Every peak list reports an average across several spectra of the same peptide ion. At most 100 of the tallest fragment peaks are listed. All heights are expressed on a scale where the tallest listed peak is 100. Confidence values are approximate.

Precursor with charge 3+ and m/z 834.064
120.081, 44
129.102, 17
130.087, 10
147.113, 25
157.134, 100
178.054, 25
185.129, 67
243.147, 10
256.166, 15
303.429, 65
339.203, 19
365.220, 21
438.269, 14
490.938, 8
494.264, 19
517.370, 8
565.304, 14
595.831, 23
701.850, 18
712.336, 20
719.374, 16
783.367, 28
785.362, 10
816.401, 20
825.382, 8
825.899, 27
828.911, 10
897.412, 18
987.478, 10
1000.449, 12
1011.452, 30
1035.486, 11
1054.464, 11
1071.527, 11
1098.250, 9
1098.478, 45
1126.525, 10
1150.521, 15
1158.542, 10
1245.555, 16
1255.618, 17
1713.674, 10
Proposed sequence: AIATVNKQEDANFSNNAM(+15.99)AEAFK (99%)
Modified residues: oxidation on M18
Elemental formula: C106H166N30O38S
Intensity explained: 67%
Bond coverage: 12 of 22
Stretches of unproven order: A1-I2, T4-N12, A21-F22
Matched peaks:
imm. F	120.081
y(1)-H2O	129.102
y(1)-NH3	130.087
y(1)	147.113
a(2)	157.134
b(2)	185.129
internal NK	243.147
b(3)	256.166
b(4)-H2O	339.203
y(3)	365.220
b(5)-H2O	438.269
y(4)	494.264
y(5)	565.304
b(13)^2	701.850
y(6)	712.336
y(7)-CH4SO	719.374
y(7)	783.367
y(8)	897.412
y(9)	1011.452
y(10)	1098.478
y(21)-CH4SO^2	1126.525
y(21)^2	1158.542
y(11)	1245.555
b(12)	1255.618

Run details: The material is from Escherichia coli. Fragmentation: HCD.